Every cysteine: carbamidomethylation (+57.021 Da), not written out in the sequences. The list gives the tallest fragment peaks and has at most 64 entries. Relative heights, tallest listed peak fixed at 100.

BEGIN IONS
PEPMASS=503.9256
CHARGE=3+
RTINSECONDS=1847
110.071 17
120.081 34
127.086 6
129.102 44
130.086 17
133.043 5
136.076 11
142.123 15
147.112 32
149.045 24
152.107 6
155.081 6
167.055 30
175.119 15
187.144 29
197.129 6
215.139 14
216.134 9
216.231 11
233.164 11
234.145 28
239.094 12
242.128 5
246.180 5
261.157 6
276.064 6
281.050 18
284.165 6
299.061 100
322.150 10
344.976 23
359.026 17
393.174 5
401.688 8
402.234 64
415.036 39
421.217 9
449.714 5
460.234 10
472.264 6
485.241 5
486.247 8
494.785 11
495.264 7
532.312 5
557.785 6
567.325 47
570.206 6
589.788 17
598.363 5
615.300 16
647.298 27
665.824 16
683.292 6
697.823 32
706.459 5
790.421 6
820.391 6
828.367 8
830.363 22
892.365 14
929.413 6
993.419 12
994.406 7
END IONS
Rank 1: FLCHSNALPSHVK (confidence 0.90)
Molecular formula: C67H104N20O18S
Calculated mass: 1508.7558 Da
Explained intensity: 24%
Bonds covered: 5 of 12
From protein: NEDD4-like E3 ubiquitin-protein ligase WWP2 (Wwp2, Q9DBH0)
Position in protein: 504-516
Species: Mus musculus
Observed mass: 1508.755 Da
Residues the ladder does not order: F1-L2, C3-A7, P9-H11
Annotation:
  110.071 H immonium
  120.081 F immonium
  129.102 y1-18
  130.086 y1-17
  133.043 C(cam) immonium
  147.112 y1
  233.164 a2
  246.180 y2
  261.157 b2
  284.165 y5(2+)
  567.325 y5
  830.363 b7

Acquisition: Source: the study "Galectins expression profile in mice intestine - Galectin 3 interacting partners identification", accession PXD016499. Organism of origin: Mus musculus. Recorded for this sample: strain: C57BL/6; material: jejunum enterocytes. Protein digestion was performed with trypsin. Tandem mass spectra were obtained by HCD.